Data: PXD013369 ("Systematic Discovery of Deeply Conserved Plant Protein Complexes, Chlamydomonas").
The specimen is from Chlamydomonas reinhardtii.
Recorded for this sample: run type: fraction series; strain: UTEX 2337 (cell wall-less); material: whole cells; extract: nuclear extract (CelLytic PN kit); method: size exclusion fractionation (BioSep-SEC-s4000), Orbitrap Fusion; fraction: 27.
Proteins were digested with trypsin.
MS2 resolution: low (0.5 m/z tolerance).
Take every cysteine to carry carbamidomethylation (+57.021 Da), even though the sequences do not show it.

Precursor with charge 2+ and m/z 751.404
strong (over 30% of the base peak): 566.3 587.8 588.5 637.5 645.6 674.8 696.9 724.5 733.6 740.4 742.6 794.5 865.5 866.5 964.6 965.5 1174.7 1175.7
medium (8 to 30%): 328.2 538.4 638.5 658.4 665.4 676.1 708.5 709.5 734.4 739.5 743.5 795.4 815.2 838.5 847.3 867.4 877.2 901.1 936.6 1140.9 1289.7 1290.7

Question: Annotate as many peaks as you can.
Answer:
- 566.3: y5
- 665.4: y6
- 794.5: y7
- 865.5: y8
- 964.6: y9
- 1174.7: y11
- 587.8: y11 2+
- 1289.7: y12
- 645.6: y12 2+
- 328.2: b3
- 538.4: b5
- 637.5: b6
- 708.5: b7
- 936.6: b9
- 742.6: precursor-H2O 2+
- 638.5: b6 13C
- 709.5: b7 13C
- 795.4: y7 13C
- 866.5: y8 13C
- 965.5: y9 13C
- 1175.7: y11 13C
- 1290.7: y12 13C

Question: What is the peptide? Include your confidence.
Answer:
  VLDPIVAEVNGGYR (99%)